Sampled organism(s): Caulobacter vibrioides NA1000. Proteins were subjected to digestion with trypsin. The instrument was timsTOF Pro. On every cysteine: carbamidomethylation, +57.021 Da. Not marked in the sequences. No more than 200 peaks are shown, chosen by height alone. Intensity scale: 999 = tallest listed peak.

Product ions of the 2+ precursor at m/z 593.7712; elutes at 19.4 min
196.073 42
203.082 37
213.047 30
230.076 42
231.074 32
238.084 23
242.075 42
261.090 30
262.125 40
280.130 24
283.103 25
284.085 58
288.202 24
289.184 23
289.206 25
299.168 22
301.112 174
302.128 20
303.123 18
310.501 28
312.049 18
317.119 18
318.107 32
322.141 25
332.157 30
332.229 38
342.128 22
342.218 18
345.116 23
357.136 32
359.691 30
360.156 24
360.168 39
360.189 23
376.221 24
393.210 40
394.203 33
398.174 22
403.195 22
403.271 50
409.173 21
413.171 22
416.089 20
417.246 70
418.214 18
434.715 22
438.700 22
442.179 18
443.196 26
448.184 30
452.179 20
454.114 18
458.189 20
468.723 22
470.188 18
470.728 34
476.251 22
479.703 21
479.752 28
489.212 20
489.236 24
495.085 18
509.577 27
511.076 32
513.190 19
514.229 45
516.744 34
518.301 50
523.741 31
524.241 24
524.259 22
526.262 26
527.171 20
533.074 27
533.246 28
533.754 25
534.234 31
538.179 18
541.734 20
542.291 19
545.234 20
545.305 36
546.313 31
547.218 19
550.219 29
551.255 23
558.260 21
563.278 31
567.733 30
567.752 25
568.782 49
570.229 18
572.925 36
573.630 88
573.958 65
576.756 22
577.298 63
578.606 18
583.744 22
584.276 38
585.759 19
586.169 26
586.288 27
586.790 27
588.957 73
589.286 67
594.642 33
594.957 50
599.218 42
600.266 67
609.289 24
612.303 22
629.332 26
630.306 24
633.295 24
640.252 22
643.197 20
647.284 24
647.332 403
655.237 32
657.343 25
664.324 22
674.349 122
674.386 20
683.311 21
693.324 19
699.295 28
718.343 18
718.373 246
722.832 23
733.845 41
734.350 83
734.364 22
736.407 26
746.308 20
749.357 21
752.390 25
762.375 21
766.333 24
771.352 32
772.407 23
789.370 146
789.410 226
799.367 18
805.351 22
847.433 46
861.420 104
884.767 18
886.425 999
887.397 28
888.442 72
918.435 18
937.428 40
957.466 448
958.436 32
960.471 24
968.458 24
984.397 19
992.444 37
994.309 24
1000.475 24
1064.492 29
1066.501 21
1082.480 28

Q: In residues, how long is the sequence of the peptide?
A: The peptide has 11 residues.

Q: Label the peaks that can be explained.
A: 213.047 b2-NH3, 230.076 b2, 283.103 b3-H2O, 284.085 b3-NH3, 288.202 y2, 301.112 b3, 342.128 internal PDE, 417.246 y3, 434.715 y8-H2O^2+, 470.188 internal PDEGA, 470.728 y9-NH3^2+, 513.190 b5, 545.305 y5, 674.349 y6, 771.352 y7-H2O, 789.370 y7, 886.425 y8, 957.466 y9

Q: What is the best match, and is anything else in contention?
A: NDAPDEGAELR 0.99